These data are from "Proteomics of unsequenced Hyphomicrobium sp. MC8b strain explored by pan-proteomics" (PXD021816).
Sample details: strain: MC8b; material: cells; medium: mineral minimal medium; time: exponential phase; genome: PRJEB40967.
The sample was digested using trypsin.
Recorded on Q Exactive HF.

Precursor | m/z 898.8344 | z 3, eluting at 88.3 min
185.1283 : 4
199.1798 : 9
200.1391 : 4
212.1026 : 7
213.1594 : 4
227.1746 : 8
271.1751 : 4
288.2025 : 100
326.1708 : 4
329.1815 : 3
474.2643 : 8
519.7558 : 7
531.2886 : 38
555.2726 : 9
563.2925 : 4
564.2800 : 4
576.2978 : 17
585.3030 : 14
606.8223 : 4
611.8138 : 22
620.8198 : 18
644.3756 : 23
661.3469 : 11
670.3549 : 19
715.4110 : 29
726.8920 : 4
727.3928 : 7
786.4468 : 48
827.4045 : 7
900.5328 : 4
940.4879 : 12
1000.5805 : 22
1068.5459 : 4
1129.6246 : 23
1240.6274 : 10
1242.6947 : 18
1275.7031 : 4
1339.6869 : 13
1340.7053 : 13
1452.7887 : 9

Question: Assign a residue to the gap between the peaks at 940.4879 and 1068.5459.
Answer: The gap comes to 128.0580. The residue that fits is glutamine (Q), residue mass 128.0586.

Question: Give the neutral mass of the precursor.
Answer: The calculation (m/z − 1.00728) × 3 returns 2693.481 Da.

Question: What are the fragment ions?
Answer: 288.2025 = y2 +IR; 474.2643 = y4 +AD; 531.2886 = y5 +G; 644.3756 = y6 +L; 715.4110 = y7 +A; 786.4468 = y8 +A; 1000.5805 = y10 +TL; 1129.6246 = y11 +E; 1242.6947 = y12 +I; 185.1283 = b2 +IA; 329.1815 = b4 +GS; 827.4045 = b8; 940.4879 = b9 +I; 1068.5459 = b10 +Q; 585.3030 = b11 2+ +T; 1240.6274 = b12 +A; 620.8198 = b12 2+; 1339.6869 = b13 +V; 670.3549 = b13 2+; 1452.7887 = b14 +L; 726.8920 = b14 2+; 271.1751 = y2-NH3; 576.2978 = b11-H2O 2+; 611.8138 = b12-H2O 2+; 1275.7031 = b13-CH4SO; 661.3469 = b13-H2O 2+; 199.1798 = internal LI-CO; 213.1594 = internal VL; 227.1746 = internal LI; 727.3928 = b14 2+ isotope

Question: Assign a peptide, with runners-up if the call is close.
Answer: IAGSLHM(ox)TIQTAVLIETLAALGADIR (prob. 0.99)

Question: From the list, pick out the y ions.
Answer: y2, y4, y5, y6, y7, y8, y10, y11 and y12.

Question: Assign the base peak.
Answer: The peak at m/z 288.2025 belongs to y2, i.e. the last 2 residues (IR), charge 1+.

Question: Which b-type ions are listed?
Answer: b2, b4, b8, b9, b10, b11, b12, b13 and b14.